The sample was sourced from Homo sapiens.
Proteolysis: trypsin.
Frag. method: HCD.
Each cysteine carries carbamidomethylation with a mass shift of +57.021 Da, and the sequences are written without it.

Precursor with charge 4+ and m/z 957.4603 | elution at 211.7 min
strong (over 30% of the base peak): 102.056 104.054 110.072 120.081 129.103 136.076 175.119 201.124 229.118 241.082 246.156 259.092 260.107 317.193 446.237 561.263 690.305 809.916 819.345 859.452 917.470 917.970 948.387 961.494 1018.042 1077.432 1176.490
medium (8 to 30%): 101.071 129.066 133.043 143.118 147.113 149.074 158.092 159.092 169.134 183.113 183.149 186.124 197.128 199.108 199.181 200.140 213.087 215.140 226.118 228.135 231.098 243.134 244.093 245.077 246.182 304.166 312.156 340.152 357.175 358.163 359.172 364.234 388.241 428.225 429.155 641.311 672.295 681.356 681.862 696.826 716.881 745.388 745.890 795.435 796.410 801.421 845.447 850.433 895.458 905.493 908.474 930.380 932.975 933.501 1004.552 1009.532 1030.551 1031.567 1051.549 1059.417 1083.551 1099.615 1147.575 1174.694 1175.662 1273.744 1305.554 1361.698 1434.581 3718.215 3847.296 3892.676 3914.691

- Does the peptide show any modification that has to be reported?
  No modification to report.

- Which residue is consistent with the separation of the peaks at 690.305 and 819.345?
  Measured gap 129.040 versus residue mass 129.043: a match to glutamate (E).

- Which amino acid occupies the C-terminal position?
  It is arginine (R).

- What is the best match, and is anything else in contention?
  * LLHKLEHEVFDAGEVFGIMQVEEVEEEEDEAAR, probability 0.99

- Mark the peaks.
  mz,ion
101.07,imm(Q)
102.06,imm(E)
104.05,imm(M)
110.07,imm(H)
120.08,imm(F)
129.07,int AG
158.09,y(1)-NH3
175.12,y(1)
199.18,a(2)
200.14,int QV-CO
201.12,int EV-CO
215.14,int LE-CO
228.14,int QV
229.12,int EV
231.10,int EE-CO
241.08,int EE-H2O
243.13,int LE
244.09,int DAG
245.08,int ED
246.16,y(2)
259.09,int EE
260.11,int MQ
304.17,int VFG
317.19,y(3)
340.15,int VEE-H2O
357.18,int QVE
358.16,int VEE
359.17,int MQV
364.23,b(3)
428.23,y(4)-H2O
446.24,y(4)
561.26,y(5)
672.30,y(6)-H2O
681.36,b(11)²⁺
681.86,b(11)²⁺ M+1
690.31,y(6)
716.88,b(12)²⁺
745.39,b(13)²⁺
745.89,b(13)²⁺ M+1
809.92,b(14)²⁺
819.35,y(7)
850.43,b(15)-H2O²⁺
859.45,b(15)²⁺
917.47,b(24)³⁺
930.38,y(8)-H2O
932.98,b(16)²⁺
948.39,y(8)
961.49,b(17)²⁺
1009.53,b(18)-NH3²⁺
1018.04,b(18)²⁺
1059.42,y(9)-H2O
1077.43,y(9)
1083.55,b(19)²⁺
1099.62,b(9)
1147.58,b(20)²⁺
1176.49,y(10)
1305.55,y(11)
1361.70,b(11)
1434.58,y(12)

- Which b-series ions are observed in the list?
  b3, b9, b11, b12, b13, b14, b15, b16, b17, b18, b19, b20 and b24.

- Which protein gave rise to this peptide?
  Tubulin--tyrosine ligase-like protein 12 (TTLL12, Q14166), residues 52 to 84.

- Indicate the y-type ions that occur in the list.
  y1, y2, y3, y4, y5, y6, y7, y8, y9, y10, y11 and y12.